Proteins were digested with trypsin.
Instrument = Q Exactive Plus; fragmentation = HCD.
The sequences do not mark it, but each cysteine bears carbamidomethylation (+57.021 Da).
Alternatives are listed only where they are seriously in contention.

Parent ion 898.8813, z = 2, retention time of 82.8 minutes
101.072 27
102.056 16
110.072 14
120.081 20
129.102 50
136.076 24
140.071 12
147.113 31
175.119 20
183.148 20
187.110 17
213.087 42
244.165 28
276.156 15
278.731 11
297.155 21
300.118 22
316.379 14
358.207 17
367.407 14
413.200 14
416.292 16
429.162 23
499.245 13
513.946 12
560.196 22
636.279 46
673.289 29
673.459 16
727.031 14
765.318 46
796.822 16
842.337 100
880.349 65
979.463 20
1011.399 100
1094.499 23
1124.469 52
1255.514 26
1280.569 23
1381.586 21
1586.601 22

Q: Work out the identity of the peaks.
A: 147.11 -> y1 | 276.16 -> y2 | 636.28 -> y6 | 765.32 -> y7 | 880.35 -> y8 | 1011.40 -> y9 | 1124.47 -> y10 | 1255.51 -> y11 | 1586.60 -> y14 | 842.34 -> y15++ | 413.20 -> b4 | 673.29 -> b6 | 129.10 -> y1-H2O | 183.15 -> a2 | 213.09 -> internal PD | 300.12 -> internal PDS | 429.16 -> internal PDSE | 560.20 -> internal PDSEM | 102.06 -> imm. E

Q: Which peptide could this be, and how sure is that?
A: IPDSEMLMDEGTSDEK (prob. 99%)